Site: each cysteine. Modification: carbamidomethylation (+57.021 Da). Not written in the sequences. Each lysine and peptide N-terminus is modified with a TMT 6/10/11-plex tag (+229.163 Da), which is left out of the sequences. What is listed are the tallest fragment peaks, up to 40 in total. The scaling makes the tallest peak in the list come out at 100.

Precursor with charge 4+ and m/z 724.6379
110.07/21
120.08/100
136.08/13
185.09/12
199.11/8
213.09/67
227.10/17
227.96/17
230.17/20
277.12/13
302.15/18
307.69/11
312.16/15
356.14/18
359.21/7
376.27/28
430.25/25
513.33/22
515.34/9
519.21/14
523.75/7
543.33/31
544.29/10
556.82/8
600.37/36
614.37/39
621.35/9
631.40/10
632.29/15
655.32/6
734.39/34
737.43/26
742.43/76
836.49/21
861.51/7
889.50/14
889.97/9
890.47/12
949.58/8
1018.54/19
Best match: EAIAQFEVPDVPEEYIVHSHK, 99%
Modifications: only the fixed ones; Calculated monoisotopic mass: 2894.5220 Da; Share of listed intensity explained: 90%; Backbone bonds with an ion: 17 of 20; Species: Drosophila melanogaster
Identified fragments: {"y1": 376.27, "y2": 513.33, "y3": 600.37, "y4": 737.43, "y5": 836.49, "y6": 949.58, "y7++": 556.82, "y8++": 621.35, "y10++": 734.39, "y13++": 889.97, "b1": 359.21, "b2": 430.25, "b3": 543.33, "b4": 614.37, "b5": 742.43, "b6": 889.50, "b7": 1018.54, "a3": 515.34, "int(PD-CO)": 185.09, "int(PE-CO)": 199.11, "int(PD)": 213.09, "int(PE)": 227.10, "int(FE)": 277.12, "int(VPD)": 312.16, "int(PEE)": 356.14, "int(PEEY)": 519.21, "int(PEEYI)": 632.29, "imm. H": 110.07, "imm. F": 120.08, "imm. Y": 136.08, "whole tag": 230.17, "y13++ 13C": 890.47}

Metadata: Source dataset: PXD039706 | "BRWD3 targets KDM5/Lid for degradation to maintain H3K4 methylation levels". The sample material stems from Drosophila melanogaster. Experimental condition: material: embryos; time: 18-24 h after egg laying; extract: anti-HA immunoprecipitation; mixed conditions: BRWD3-HA IP and Oregon-R control IP, 3 replicates each. Proteins were subjected to digestion with trypsin. Acquisition: HCD on Orbitrap Fusion.